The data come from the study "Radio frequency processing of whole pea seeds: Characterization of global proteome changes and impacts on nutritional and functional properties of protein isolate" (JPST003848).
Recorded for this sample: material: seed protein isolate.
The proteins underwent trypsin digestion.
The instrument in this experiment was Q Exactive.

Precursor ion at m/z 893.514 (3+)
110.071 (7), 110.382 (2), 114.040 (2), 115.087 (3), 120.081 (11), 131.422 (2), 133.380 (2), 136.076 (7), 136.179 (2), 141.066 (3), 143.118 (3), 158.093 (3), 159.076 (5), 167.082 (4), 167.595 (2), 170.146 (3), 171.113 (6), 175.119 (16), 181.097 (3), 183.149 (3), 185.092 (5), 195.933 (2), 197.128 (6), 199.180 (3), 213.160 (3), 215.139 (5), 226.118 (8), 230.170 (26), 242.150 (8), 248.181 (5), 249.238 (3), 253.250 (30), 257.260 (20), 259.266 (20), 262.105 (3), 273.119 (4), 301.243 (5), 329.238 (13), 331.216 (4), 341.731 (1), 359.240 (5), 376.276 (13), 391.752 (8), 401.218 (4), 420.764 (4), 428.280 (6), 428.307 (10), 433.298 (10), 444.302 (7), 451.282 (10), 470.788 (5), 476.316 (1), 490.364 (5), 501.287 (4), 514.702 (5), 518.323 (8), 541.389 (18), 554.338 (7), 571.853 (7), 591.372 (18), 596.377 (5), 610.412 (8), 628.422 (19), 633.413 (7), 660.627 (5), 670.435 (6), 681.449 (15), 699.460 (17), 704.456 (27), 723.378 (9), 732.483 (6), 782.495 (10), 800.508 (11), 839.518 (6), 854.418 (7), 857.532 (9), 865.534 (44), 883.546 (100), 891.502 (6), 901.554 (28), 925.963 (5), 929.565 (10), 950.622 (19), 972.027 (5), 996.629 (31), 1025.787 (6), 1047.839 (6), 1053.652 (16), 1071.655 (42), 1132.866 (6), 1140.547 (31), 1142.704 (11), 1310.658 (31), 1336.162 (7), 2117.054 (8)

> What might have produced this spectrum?
[+229.1629]-VVLSATTIGALLGLGTQMYSNALR, probability 99%

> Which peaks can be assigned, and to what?
136.076 -> Y immonium | 141.066 -> int(SA-H2O) | 143.118 -> int(IG-CO) | 158.093 -> y1-NH3 | 159.076 -> int(SA) | 171.113 -> int(IG) | 175.119 -> y1 | 197.128 -> int(TI-H2O) | 213.160 -> int(VL) | 215.139 -> int(TI) | 230.170 -> intact tag | 242.150 -> int(IGA) | 273.119 -> int(SNA) | 301.243 -> a1 | 329.238 -> b1 | 359.240 -> y3 | 428.307 -> b2 | 541.389 -> b3 | 610.412 -> b4-H2O | 628.422 -> b4 | 681.449 -> b5-H2O | 699.460 -> b5 | 723.378 -> y6 | 782.495 -> b6-H2O | 800.508 -> b6 | 854.418 -> y7 | 883.546 -> b7-H2O | 901.554 -> b7 | 996.629 -> b8-H2O | 1053.652 -> b9-H2O | 1071.655 -> b9 | 1140.547 -> y10 | 1142.704 -> b10 | 1310.658 -> y12

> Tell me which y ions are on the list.
y1, y3, y6, y7, y10 and y12.

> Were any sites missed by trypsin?
Missed cleavages: none.